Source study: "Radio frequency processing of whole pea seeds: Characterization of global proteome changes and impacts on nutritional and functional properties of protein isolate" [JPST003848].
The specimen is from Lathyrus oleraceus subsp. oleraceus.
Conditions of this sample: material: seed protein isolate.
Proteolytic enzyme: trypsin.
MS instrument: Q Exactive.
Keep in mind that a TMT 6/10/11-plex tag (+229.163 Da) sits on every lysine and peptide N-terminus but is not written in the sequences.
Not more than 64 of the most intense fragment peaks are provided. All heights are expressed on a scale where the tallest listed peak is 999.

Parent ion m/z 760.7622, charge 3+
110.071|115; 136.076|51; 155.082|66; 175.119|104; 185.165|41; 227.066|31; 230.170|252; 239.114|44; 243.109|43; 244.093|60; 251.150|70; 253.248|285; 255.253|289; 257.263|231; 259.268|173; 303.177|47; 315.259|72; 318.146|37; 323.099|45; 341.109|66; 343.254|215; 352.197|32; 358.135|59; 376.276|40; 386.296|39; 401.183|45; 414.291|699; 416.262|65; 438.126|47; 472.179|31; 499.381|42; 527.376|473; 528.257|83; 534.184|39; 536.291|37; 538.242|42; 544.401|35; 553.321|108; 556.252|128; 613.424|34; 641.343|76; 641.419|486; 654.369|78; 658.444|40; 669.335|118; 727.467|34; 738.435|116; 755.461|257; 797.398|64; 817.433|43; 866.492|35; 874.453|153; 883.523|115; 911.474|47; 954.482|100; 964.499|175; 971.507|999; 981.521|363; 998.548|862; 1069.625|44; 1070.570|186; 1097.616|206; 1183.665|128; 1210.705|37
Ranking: {"LALNNQDVIVPGYTHLQR": "99%"}
Formula: C99[13C]4H167N28[15N]O29
Precursor error: +2.6 ppm
Backbone bonds with an ion: 17 of 17
Source protein: argininosuccinate lyase (KIW84_051596, A0A9D5AG87)
Residues: 216-233
Residues the ladder does not order: none
Assigned peaks: immonium H at 110.071, immonium Y at 136.076, internal-PG at 155.082, y1+ at 175.119, intact tag at 230.170, internal-TH at 239.114, internal-NQ at 243.109, internal-QD at 244.093, internal-HL at 251.150, y2+ at 303.177, a1+ at 315.259, internal-PGY at 318.146, b1+ at 343.254, internal-THL at 352.197, internal-NQD at 358.135, a2+ at 386.296, b2+ at 414.291, y3+ at 416.262, internal-NNQD at 472.179, a3+ at 499.381, b3+ at 527.376, y4-NH3+ at 536.291, y4+ at 553.321, internal-PGYTH at 556.252, a4+ at 613.424, b4+ at 641.419, y5+ at 654.369, internal-PGYTHL at 669.335, a5+ at 727.467, b5-NH3+ at 738.435, b5+ at 755.461, y6+ at 817.433, b6-NH3+ at 866.492, y7+ at 874.453, b6+ at 883.523, y8-NH3+ at 954.482, y8+ at 971.507, b7-NH3+ at 981.521, b7+ at 998.548, a8+ at 1069.625, y9+ at 1070.570, b8+ at 1097.616, y10+ at 1183.665, b9+ at 1210.705